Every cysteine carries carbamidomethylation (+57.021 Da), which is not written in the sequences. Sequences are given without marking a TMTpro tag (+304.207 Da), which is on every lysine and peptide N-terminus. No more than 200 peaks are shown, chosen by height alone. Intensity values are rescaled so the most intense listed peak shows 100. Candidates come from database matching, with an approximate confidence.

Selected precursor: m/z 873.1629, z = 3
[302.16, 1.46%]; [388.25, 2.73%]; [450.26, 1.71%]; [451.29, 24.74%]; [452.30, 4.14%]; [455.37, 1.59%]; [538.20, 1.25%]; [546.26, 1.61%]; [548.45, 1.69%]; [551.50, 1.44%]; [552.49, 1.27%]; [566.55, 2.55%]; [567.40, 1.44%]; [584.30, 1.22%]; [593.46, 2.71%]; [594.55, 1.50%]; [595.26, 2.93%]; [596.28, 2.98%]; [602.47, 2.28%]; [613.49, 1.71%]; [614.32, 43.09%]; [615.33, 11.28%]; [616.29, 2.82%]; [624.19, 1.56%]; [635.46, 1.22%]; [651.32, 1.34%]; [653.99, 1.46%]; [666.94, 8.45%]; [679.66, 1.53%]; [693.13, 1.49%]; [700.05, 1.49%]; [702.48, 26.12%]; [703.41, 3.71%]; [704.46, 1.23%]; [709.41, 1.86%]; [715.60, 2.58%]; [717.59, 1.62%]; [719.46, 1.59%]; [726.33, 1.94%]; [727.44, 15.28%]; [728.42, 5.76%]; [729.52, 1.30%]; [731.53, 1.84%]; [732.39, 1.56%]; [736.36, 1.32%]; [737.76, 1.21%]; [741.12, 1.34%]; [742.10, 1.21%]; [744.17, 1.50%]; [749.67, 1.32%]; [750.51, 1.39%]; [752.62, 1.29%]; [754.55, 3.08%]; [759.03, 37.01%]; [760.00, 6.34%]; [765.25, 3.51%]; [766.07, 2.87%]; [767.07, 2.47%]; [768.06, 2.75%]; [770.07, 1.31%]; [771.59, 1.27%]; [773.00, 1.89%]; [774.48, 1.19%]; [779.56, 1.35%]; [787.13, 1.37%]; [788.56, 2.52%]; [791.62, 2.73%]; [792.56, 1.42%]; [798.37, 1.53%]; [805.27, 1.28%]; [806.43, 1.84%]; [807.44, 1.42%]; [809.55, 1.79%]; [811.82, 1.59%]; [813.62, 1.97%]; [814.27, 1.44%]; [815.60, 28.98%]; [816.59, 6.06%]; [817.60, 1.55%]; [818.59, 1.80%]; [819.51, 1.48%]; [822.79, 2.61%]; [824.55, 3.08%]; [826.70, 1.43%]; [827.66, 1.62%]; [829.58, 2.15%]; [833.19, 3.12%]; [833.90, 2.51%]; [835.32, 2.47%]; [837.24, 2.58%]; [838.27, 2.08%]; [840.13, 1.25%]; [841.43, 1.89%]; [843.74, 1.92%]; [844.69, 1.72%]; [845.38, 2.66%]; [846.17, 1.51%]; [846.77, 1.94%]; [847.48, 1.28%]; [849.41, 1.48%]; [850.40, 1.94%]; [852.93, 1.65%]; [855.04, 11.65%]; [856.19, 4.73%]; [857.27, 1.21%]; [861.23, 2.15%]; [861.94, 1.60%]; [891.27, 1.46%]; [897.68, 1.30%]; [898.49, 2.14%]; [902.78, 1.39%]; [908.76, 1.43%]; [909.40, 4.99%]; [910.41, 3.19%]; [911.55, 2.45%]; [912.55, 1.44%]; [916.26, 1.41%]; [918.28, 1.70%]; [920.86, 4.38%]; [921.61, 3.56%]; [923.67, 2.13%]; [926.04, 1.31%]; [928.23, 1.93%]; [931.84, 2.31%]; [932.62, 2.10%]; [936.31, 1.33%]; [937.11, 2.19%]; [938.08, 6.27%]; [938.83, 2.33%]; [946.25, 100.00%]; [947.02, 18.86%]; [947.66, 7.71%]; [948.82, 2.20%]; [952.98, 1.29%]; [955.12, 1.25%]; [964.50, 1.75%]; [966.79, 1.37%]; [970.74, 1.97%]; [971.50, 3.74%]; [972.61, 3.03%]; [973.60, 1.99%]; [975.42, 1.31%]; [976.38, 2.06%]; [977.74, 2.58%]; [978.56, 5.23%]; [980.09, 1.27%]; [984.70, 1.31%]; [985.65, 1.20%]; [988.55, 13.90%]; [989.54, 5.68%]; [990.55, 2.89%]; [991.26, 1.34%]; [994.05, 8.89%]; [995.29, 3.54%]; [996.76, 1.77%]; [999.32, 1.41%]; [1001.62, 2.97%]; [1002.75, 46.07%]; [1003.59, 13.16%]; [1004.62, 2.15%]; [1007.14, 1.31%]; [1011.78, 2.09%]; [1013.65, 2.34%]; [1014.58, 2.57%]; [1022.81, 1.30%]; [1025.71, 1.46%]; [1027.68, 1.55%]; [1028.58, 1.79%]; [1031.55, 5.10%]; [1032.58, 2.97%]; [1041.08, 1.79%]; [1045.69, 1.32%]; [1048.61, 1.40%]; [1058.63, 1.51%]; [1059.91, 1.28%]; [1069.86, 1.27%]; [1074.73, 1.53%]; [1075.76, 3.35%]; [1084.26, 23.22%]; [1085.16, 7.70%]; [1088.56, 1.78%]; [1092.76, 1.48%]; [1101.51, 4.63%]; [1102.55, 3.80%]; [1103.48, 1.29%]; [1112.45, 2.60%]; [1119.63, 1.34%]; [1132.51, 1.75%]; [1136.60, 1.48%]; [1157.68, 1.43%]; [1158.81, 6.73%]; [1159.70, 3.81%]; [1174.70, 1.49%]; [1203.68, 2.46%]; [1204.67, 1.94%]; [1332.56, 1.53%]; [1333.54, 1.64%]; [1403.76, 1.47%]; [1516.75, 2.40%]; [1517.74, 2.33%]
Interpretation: QLGEEGITAEAILNFLYK - 99%
PTMs: only the fixed ones; Elemental formula: C108[13C]14H195N23[15N]4O35; Monoisotopic mass: 2616.4660 Da; Precursor mass error: +0.3 ppm; Share of listed intensity explained: 50%; Organism: Homo sapiens; Precursor neutral mass: 2616.467 Da
Fragment annotation: y1 = 451.29 | y2 = 614.32 | y3 = 727.44 | y5 = 988.55 | y6 = 1101.51 | b7 = 1031.55 | b9 = 1203.68 | b10 2+ = 666.94 | b11 2+ = 702.48 | b12 = 1516.75 | b12 2+ = 759.03 | b13 2+ = 815.60 | b15 2+ = 946.25 | b16 2+ = 1002.75 | b17 2+ or y17-H2O 2+ = 1084.26 | y1 M+1 = 452.30 | y2 M+1 = 615.33 | y3 M+1 = 728.42 | y5 M+1 = 989.54 | b7 M+1 = 1032.58 | y6 M+1 = 1102.55 | b9 M+1 = 1204.67 | b12 M+1 = 1517.74

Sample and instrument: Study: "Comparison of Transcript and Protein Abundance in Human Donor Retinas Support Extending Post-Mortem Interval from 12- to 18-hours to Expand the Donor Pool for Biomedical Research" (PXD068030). Sampled organism(s): Homo sapiens. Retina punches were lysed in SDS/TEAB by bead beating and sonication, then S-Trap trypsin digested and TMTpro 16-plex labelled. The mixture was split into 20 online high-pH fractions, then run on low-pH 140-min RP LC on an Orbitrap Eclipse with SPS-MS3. The digest was prepared with trypsin. Spectra were acquired by CID fragmentation; the instrument was Orbitrap Eclipse. Fragment masses are of low resolution, good to about 0.5 m/z.